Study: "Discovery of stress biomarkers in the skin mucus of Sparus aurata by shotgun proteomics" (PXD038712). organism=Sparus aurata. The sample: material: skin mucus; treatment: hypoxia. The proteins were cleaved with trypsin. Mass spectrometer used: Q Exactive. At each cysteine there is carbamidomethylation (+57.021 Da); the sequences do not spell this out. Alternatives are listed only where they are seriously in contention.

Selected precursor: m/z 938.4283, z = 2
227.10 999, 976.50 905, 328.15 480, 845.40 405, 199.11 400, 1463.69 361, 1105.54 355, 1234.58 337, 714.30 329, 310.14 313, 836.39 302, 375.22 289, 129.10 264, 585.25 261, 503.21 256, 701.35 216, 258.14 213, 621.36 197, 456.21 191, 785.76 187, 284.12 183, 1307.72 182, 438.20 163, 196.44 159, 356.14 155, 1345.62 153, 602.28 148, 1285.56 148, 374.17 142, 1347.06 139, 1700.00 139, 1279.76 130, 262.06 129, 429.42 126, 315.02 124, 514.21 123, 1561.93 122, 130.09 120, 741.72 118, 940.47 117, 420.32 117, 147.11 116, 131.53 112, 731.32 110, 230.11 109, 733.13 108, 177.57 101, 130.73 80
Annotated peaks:
y1-H2O	129.10
y1-NH3	130.09
y1	147.11
y2-H2O	258.14
b3	284.12
int. PET-H2O	310.14
int. PET	328.15
int. EEP	356.14
y3	375.22
int. PETQ	456.21
int. PEEF	503.21
b5	514.21
int. PETQE	585.25
int. PEEFV	602.28
y5	621.36
int. PEEFVV	701.35
int. PETQEE	714.30
y14-H2O^2	836.39
y14^2	845.40
y8	976.50
y9	1105.54
y10	1234.58
y11-NH3	1345.62
y12	1463.69
Putative peptide: DAPETQEEPEEFVVEK (confidence 99%)
Formula: C81H122N18O33 | Calculated mass: 1874.8422 Da | Error: -0.1 ppm | Share of listed intensity explained: 61% | From protein: Chromobox homolog 3a (HP1 gamma homolog, Drosophila) (CBX3, A0A671Y598) | Protein positions: 15-30 | Measured neutral mass: 1874.842 Da